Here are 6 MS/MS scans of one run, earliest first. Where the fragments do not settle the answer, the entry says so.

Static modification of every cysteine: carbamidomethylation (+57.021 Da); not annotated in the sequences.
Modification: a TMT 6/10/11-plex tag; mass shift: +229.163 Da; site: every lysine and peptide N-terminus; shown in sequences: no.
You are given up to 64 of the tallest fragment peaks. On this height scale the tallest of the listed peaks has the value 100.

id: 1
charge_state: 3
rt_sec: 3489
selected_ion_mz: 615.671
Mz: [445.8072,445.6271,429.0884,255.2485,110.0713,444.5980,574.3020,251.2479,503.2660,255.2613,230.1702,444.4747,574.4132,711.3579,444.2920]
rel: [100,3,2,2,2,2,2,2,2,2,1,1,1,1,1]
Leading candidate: ASDAHCHYVVVK picked at isotope +1
P(correct): 85%
Alternative assignments: anything else, 15%
Elemental formula: C76[13C]8H132N20[15N]2O22S | Measured neutral mass: 1843.991 Da (M+1 peak)
Peak assignments: {"immonium H": 110.0713, "b4+": 574.3020, "b3+": 503.2660, "cleaved tag": 230.1702, "y3+": 574.4132, "b5+": 711.3579}

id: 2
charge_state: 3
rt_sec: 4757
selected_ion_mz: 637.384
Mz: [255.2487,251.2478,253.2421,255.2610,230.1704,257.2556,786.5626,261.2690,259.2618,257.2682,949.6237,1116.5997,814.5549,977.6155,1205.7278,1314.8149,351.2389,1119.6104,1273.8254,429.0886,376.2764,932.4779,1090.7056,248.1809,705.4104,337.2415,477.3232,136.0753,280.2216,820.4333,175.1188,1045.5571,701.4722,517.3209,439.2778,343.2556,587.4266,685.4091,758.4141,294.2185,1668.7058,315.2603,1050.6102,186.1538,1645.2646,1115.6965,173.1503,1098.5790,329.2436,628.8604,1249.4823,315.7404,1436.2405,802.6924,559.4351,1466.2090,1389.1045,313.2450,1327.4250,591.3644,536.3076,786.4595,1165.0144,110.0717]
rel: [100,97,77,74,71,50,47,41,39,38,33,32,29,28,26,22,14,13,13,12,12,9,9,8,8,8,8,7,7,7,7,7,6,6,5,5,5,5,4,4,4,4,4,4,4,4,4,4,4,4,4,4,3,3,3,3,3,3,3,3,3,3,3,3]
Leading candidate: KNLYIN(deam)NNTK
P(correct): 90%
Elemental formula: C77[13C]12H147N18[15N]3O24 | Measured neutral mass: 1909.130 Da
Peak assignments: {"cleaved tag": 230.1704, "a3+": 786.5626, "a4+": 949.6237, "b3+": 814.5549, "b4+": 977.6155, "b6+": 1205.7278, "b2++": 351.2389, "y1+": 376.2764, "b5+": 1090.7056, "y4+": 705.4104, "y2+": 477.3232, "immonium Y": 136.0753, "y5+": 820.4333, "b2+": 701.4722, "b1+": 587.4266, "b1++": 294.2185, "a1+": 559.4351, "y3+": 591.3644}

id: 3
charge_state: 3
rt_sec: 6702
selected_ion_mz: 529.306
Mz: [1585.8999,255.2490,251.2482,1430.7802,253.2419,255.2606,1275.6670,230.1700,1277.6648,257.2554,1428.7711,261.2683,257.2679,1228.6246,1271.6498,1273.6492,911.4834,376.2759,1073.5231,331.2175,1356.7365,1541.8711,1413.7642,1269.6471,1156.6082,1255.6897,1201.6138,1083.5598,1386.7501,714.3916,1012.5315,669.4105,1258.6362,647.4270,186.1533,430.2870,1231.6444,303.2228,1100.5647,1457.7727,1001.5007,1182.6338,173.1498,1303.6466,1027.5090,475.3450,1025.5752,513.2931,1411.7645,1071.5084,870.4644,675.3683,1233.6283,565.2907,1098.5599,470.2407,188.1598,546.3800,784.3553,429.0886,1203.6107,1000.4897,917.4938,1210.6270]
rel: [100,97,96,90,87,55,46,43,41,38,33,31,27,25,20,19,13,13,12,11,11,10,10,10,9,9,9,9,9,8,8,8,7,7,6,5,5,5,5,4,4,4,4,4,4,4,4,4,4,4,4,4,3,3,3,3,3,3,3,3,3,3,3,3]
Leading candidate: TVMGGLETAVK plus a sodium ion in place of a proton (+21.982 Da), site not determined
P(correct): 40%
Alternative assignments: anything else, 60%
Measured neutral mass: 1584.896 Da
Peak assignments: {"p+": 1585.8999, "cleaved tag": 230.1700, "y1+": 376.2759, "b1+": 331.2175, "y9+": 1156.6082, "y10+": 1255.6897, "y4+": 647.4270, "b2+": 430.2870, "a1+": 303.2228, "a10+": 1182.6338, "y2+": 475.3450, "y8+": 1025.5752, "y8++": 513.2931, "b5+": 675.3683, "y3+": 546.3800, "b10+": 1210.6270}

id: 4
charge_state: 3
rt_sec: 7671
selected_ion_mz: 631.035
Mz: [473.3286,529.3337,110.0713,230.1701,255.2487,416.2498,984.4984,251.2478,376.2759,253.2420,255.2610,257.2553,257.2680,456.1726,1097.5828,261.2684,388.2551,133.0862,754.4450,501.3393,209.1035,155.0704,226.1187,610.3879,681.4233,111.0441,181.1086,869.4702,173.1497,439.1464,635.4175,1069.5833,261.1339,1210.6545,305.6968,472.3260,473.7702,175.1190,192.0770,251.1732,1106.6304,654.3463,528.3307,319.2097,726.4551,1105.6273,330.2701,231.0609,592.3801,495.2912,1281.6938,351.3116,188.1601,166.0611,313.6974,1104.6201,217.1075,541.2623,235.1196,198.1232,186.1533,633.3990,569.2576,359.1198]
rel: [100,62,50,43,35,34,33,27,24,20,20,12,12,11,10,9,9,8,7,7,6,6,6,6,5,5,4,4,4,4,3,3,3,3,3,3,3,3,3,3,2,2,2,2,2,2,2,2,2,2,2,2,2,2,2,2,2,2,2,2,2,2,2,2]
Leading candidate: WLPQN(deam)DLLAHPK
P(correct): 99%
Elemental formula: C83[13C]8H141N19[15N]2O22 | Measured neutral mass: 1890.083 Da
Peak assignments: {"y2+": 473.3286, "b2+": 529.3337, "immonium H": 110.0713, "cleaved tag": 230.1701, "b1+": 416.2498, "b6+": 984.4984, "y1+": 376.2759, "PQN(deam)D internal": 456.1726, "b7+": 1097.5828, "a1+": 388.2551, "b4+": 754.4450, "a2+": 501.3393, "AH internal": 209.1035, "PQ internal": 226.1187, "y3+": 610.3879, "y4+": 681.4233, "AH-CO internal": 181.1086, "b5+": 869.4702, "a7+": 1069.5833, "y3++": 305.6968, "a4+": 726.4551, "N(deam)D internal": 231.0609, "y3-H2O+": 592.3801, "b9+": 1281.6938, "HP internal": 235.1196, "PQ-CO internal": 198.1232, "PQN(deam)DL internal": 569.2576, "QN(deam)D internal": 359.1198}

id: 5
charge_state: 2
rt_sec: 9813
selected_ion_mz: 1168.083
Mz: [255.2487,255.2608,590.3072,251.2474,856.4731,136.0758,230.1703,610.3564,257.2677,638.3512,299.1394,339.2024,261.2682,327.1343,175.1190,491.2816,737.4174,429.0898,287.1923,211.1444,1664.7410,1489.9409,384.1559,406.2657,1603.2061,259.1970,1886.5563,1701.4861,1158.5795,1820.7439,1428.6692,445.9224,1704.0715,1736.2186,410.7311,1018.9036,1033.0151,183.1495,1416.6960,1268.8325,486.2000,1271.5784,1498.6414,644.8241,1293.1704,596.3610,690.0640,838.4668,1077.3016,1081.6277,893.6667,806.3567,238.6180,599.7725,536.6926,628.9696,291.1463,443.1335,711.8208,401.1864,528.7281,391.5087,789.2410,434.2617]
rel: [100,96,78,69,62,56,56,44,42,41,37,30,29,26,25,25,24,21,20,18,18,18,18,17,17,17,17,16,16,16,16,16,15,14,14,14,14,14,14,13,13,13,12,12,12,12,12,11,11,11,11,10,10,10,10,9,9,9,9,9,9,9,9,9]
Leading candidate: GFGFVTYSSVQEVDAAMAAR
P(correct): 90%
Elemental formula: C101[13C]4H160N25[15N]O32S | Measured neutral mass: 2334.151 Da
Peak assignments: {"y6+": 590.3072, "immonium Y": 136.0758, "cleaved tag": 230.1703, "a4+": 610.3564, "b4+": 638.3512, "y1+": 175.1190, "b3+": 491.2816, "b5+": 737.4174, "b1+": 287.1923, "a2+": 406.2657, "a1+": 259.1970, "b6+": 838.4668, "b2+": 434.2617}

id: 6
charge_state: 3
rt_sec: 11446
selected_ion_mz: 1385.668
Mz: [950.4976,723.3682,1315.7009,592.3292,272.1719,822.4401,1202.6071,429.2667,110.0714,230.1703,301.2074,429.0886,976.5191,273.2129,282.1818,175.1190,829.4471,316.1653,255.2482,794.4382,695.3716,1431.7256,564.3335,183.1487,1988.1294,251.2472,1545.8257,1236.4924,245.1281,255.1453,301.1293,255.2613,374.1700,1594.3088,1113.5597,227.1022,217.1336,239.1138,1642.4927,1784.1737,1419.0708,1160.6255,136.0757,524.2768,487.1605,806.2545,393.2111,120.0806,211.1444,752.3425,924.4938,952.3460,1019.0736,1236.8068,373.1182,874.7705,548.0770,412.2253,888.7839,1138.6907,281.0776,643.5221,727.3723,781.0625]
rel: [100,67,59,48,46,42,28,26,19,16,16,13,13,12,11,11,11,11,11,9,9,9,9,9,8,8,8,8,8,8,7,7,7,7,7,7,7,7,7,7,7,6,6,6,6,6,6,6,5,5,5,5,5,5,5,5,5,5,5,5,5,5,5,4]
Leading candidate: AQYMVQPLAYHTPDCNCQGFIDLPEFPFALEPR picked at isotope +1
P(correct): 90%
Elemental formula: C186[13C]4H278N45[15N]O53S3 | Measured neutral mass: 4153.982 Da (M+1 peak)
Peak assignments: {"b6+": 950.4976, "b4+": 723.3682, "y11+": 1315.7009, "b3+": 592.3292, "y2+": 272.1719, "b5+": 822.4401, "y10+": 1202.6071, "b2+": 429.2667, "immonium H": 110.0714, "cleaved tag": 230.1703, "b1+": 301.2074, "y8+": 976.5191, "a1+": 273.2129, "PLA internal": 282.1818, "y1+": 175.1190, "y7+": 829.4471, "PFA internal": 316.1653, "a5+": 794.4382, "a4+": 695.3716, "a3+": 564.3335, "PL-CO internal": 183.1487, "FP internal": 245.1281, "y2-NH3+": 255.1453, "YH internal": 301.1293, "PEF internal": 374.1700, "PE internal": 227.1022, "FP-CO internal": 217.1336, "HT internal": 239.1138, "b8+": 1160.6255, "immonium Y": 136.0757, "PDCN internal": 487.1605, "immonium F": 120.0806, "PL internal": 211.1444, "PDC internal": 373.1182}

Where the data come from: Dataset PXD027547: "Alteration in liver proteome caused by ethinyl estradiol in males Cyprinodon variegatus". Sampled organism(s): Cyprinodon variegatus. Sample details: run type: fraction series; material: liver; sex: male; TMT mix: 5 ethinyl estradiol 100 ng/L pools and 5 solvent control (DMSO) pools; time: 7 days exposure. The proteins had been digested by trypsin. Recorded on LTQ Orbitrap Elite.